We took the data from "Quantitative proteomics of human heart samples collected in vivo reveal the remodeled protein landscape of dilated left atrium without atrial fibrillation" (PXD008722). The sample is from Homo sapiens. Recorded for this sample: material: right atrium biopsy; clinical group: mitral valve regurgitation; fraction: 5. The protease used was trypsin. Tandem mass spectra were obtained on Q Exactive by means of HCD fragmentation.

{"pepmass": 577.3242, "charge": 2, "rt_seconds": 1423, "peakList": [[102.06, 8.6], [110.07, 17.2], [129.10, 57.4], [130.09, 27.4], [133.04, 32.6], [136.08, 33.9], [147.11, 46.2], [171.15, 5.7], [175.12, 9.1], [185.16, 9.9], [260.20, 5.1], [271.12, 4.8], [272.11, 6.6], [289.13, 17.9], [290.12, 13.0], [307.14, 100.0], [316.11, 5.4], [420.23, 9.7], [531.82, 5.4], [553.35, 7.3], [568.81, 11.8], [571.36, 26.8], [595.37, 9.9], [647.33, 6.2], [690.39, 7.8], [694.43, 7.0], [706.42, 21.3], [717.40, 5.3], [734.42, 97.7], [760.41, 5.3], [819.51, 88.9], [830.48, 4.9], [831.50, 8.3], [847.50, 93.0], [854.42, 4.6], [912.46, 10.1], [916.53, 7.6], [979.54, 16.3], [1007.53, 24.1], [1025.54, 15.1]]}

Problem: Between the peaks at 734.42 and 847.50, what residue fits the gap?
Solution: The spacing of 113.08 matches leucine or isoleucine (L/I), whose residue mass is 113.08.

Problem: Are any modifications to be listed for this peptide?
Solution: Yes. Modification(s): carbamidomethylation on C8.

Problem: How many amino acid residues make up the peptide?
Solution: A total of 9 residues.

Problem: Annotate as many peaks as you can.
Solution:
147.11: y1
307.14: y2
420.23: y3
571.36: b5
734.42: b6
847.50: b7
1007.53: b8
129.10: y1-H2O
130.09: y1-NH3
289.13: y2-H2O
290.12: y2-NH3
553.35: b5-H2O
717.40: b6-NH3
830.48: b7-NH3
706.42: a6
819.51: a7
979.54: a8
568.81: p-NH3²⁺
133.04: immonium C(cam)
136.08: immonium Y

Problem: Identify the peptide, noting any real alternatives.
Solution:
1. RLLSTYIC(+57.02)K: 0.99